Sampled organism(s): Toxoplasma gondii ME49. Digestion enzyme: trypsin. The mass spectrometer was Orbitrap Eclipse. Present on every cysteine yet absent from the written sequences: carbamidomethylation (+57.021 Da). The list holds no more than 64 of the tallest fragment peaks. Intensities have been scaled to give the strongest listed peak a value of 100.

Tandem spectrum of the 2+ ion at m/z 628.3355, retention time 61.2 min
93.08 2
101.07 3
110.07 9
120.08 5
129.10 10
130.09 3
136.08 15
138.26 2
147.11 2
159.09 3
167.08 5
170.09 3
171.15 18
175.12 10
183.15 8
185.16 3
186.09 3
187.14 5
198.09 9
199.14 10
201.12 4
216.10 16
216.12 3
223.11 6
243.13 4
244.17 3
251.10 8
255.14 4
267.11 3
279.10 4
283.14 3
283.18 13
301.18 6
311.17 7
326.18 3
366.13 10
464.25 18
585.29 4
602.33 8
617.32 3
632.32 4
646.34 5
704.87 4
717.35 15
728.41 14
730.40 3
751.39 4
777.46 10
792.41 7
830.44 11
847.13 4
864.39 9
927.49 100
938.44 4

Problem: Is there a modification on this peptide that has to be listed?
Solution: No, there is none to report.

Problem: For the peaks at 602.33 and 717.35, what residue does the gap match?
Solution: The difference is 115.02, which corresponds to aspartate (D), residue mass 115.03.

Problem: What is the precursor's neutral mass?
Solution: 1254.656 Da. Working: subtract the proton mass 1.00728 from the m/z, then multiply by 2.

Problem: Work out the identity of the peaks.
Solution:
- imm(Q), 101.07
- y1, 175.12
- b3-18, 198.09
- b3, 216.10
- b4-18, 311.17
- y8^2, 464.25
- y5, 602.33
- y6, 717.35
- y7, 830.44
- y8, 927.49

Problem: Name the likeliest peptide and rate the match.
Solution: GGTLPLDQLGER (confidence 99%)

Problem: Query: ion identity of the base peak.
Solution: That peak, m/z 927.49, is y8: the last 8 residues (PLDQLGER), charge 1+.

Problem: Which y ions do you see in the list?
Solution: y1, y5, y6, y7 and y8.

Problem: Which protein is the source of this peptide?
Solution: AP2 domain transcription factor AP2XI-4 (AP2XI4, A0A125YUE1), residues 1071 to 1082.

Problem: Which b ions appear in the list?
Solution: b3.